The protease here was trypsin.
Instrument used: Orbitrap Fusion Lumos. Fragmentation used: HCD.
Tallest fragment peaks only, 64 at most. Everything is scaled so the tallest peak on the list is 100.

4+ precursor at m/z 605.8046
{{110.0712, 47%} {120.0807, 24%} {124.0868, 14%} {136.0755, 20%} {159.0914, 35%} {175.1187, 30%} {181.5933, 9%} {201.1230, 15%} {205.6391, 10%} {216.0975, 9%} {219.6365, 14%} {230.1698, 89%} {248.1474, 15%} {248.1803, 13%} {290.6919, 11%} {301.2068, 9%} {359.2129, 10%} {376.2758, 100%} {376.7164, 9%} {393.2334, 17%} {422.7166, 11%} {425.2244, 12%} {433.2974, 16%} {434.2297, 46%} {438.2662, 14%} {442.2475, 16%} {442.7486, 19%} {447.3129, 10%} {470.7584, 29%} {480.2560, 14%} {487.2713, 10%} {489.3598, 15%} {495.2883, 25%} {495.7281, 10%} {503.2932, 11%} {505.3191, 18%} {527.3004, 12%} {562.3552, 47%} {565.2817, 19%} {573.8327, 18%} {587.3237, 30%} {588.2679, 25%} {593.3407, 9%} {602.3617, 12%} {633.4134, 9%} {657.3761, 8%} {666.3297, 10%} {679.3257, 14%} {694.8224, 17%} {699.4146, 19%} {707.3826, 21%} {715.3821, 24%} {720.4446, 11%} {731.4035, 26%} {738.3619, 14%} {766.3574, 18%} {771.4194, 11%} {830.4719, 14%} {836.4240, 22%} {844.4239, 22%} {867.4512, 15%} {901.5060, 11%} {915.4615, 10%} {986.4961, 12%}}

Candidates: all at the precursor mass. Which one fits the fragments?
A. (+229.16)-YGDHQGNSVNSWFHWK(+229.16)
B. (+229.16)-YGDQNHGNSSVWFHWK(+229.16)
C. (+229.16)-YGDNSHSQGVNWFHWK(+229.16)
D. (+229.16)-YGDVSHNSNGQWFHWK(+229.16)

Option C, (+229.16)-YGDNSHSQGVNWFHWK(+229.16). Tally of matched b and y ions: 6 for A, 6 for B, 10 for C and 6 for D.

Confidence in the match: confident
Peak assignments: 110.0712 [immonium H]; 120.0807 [immonium F]; 136.0755 [immonium Y]; 159.0914 [immonium W]; 230.1698 [whole tag]; 376.2758 [y1]; 393.2334 [b1]; 495.7281 [b7++]; 562.3552 [y2]; 565.2817 [b3]; 588.2679 [b9++]; 679.3257 [b4]; 694.8224 [b11++]; 699.4146 [y3]; 738.3619 [a5]; 766.3574 [b5]